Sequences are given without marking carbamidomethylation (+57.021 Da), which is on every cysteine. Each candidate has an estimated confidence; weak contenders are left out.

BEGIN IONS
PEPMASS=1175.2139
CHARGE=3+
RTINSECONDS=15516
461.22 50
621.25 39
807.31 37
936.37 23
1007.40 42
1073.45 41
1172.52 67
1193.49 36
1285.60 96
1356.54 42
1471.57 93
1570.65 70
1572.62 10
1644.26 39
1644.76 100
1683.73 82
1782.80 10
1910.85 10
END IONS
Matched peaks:
mz,ion
461.22,y4
621.25,y5 +C
936.37,y7 +EW
1007.40,y8 +A
1193.49,y9 +W
1356.54,y10 +Y
1471.57,y11 +D
1570.65,y12 +V
1683.73,y13 +L
1782.80,y14 +V
1910.85,y16 +GA
1644.26,y29++
1073.45,b10
1172.52,b11 +V
1285.60,b12 +L
1644.76,y29++ M+1
Candidates, best first:
1. HVTDASFEADVLKAEGAVLVDYWAEWCGPCK (0.99)
Modified residues: only the fixed ones
Theoretical neutral mass: 3522.6224 Da
Share of listed intensity explained: 95%
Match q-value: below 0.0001
From protein: Thioredoxin (trxA, Q88CG6)
Order taken from the database: H1-V2, T3-D10, K13-E15, G16-A17, E25-W26, G28-K31

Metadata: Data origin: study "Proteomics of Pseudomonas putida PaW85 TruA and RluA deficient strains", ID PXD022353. Sample: Pseudomonas putida KT2440. Experimental condition: strain: PaW85 (KT2440 isogenic); material: whole cells; genotype: wild type; medium: M9 glucose + casamino acids; time: mid-log phase. Protein digestion was performed with trypsin. The peptides were measured on LTQ Orbitrap XL.